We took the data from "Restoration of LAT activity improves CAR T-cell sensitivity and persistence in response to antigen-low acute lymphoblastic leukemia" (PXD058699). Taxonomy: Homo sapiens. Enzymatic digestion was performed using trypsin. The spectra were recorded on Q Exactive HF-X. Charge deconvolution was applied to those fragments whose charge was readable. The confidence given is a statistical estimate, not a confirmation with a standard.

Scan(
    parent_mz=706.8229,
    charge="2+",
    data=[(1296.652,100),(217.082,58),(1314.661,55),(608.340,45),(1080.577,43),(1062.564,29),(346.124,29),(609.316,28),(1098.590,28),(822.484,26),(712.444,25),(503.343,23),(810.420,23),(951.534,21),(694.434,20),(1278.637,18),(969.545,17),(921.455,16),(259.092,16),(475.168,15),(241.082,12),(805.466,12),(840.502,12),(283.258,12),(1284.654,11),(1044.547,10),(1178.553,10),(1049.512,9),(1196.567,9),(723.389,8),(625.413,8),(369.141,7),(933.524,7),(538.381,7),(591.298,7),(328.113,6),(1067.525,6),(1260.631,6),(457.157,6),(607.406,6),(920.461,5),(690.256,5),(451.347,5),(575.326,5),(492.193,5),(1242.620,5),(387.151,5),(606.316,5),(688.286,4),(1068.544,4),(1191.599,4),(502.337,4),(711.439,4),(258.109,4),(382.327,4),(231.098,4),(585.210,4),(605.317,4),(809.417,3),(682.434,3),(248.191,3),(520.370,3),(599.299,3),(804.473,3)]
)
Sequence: SEEEQSSSS[+79.9663]VK[+4.0251]K[+4.0251] [0.75]; alternatively SEEEQSSS[+79.9663]SVK[+4.0251]K[+4.0251] [0.20]; alternatively SEEEQSS[+79.9663]SSVK[+4.0251]K[+4.0251] [0.05]
From protein: Heterogeneous nuclear ribonucleoproteins C1/C2 (HNRNPC, P07910) | Organism: Homo sapiens
Ions assigned (best match):
217.08 → b2
283.26 → y2
328.11 → b3-H2O
346.12 → b3
369.14 → int EEQ-H2O
382.33 → y3
387.15 → int EEQ
451.35 → y4-H3PO4
457.16 → b4-H2O
475.17 → b4
538.38 → y5-H3PO4
585.21 → b5-H2O
625.41 → y6-H3PO4
690.26 → b6
712.44 → y7-H3PO4
723.39 → y6
810.42 → y7
840.50 → y8-H3PO4
920.46 → y8-H2O
921.46 → y8-NH3
969.55 → y9-H3PO4
1049.51 → y9-H2O
1067.53 → y9
1068.54 → y9 isotope
1098.59 → y10-H3PO4
1178.55 → y10-H2O
1196.57 → y10